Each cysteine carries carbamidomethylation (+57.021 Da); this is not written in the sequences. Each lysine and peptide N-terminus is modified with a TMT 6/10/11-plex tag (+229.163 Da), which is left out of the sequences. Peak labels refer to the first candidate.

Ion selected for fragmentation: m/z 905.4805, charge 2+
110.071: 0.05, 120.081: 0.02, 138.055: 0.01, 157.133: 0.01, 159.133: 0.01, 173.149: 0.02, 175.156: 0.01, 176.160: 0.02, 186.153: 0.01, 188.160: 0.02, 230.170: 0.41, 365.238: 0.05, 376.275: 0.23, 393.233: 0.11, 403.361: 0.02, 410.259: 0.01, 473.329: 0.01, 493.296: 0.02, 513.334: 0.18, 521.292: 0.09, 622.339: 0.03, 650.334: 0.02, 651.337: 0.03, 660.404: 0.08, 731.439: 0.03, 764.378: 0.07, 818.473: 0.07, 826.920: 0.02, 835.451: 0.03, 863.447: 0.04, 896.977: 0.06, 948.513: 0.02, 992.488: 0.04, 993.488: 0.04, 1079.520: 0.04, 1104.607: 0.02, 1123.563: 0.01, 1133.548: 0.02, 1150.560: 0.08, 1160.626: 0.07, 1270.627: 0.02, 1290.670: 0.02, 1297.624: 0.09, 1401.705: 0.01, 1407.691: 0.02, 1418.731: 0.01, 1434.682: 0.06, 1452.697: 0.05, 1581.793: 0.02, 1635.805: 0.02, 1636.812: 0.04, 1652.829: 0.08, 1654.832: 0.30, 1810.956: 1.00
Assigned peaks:
  376.275 y1+
  513.334 y2+
  660.404 y3+
  731.439 y4+
  818.473 y5+
  1160.626 y9+
  393.233 b1+
  521.292 b2+
  650.334 b3+
  764.378 b5+
  863.447 b6+
  992.488 b7+
  1079.520 b8+
  1150.560 b9+
  1297.624 b10+
  1434.682 b11+
  365.238 a1+
  493.296 a2+
  622.339 a3+
  835.451 a6+
  110.071 imm H
  120.081 imm F
  230.170 cleaved tag
  993.488 b7+ M+1
Proposed sequence: YQEGGVESAFHK (firm, 99%)
Mods: only the fixed ones
Chemical formula: C76[13C]8H126N18[15N]2O24
Theoretical neutral mass: 1808.9463 Da
Error: +0.1 ppm
From protein: Macrophage-capping protein (CAPG, P40121)
Precursor neutral mass: 1808.946 Da
Order not shown by the fragments: none

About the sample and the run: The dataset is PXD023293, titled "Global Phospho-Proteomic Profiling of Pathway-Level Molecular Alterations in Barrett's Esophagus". The sample was obtained from Homo sapiens. Sample conditions: material: esophageal biopsy; multiplexed: Barrett's esophagus, paired adjacent normal and non-Barrett's control biopsies. The digesting enzyme was trypsin. These spectra were measured on Q Exactive HF-X. The peak lists were processed by MaxQuant, which moves fragments of known charge to their 1+ m/z.